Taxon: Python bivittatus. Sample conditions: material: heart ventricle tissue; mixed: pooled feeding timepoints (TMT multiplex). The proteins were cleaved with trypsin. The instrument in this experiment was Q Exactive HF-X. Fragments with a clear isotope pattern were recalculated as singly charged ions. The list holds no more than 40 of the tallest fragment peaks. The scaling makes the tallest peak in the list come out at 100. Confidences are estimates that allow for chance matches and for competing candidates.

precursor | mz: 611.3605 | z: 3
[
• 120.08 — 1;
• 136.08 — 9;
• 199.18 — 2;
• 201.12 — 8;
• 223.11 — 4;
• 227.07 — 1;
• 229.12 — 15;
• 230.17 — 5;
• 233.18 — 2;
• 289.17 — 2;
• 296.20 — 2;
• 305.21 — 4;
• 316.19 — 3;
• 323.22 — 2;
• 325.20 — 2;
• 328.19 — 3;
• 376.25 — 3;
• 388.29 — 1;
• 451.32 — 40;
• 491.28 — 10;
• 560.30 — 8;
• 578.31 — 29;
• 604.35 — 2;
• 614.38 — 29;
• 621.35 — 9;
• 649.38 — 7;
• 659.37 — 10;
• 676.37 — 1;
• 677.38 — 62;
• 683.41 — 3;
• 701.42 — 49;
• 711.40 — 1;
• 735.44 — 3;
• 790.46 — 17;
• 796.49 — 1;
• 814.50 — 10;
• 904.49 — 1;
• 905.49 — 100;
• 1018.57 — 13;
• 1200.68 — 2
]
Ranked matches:
1. (tmtpro)-ADSVLDLLSYK(tmtpro): 0.99
Theoretical neutral mass: 1831.0588 Da | Share of listed intensity explained: 91% | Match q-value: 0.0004 | Protein: Apolipoprotein B-100 (APOB, A0A9F3QUS3) | Species: Python bivittatus | Observed mass: 1831.060 Da
Labelled peaks: immonium Y at 136.08, LS internal at 201.12, LD internal at 229.12, whole tag at 305.21, VLD internal at 328.19, b1 at 376.25, y1 at 451.32, b2 at 491.28, b3-H2O at 560.30, b3 at 578.31, y2 at 614.38, a4 at 649.38, b4-H2O at 659.37, b4 at 677.38, y3-H2O at 683.41, y3 at 701.42, b5 at 790.46, y4-H2O at 796.49, y4 at 814.50, b6 at 905.49, b7 at 1018.57, b9-H2O at 1200.68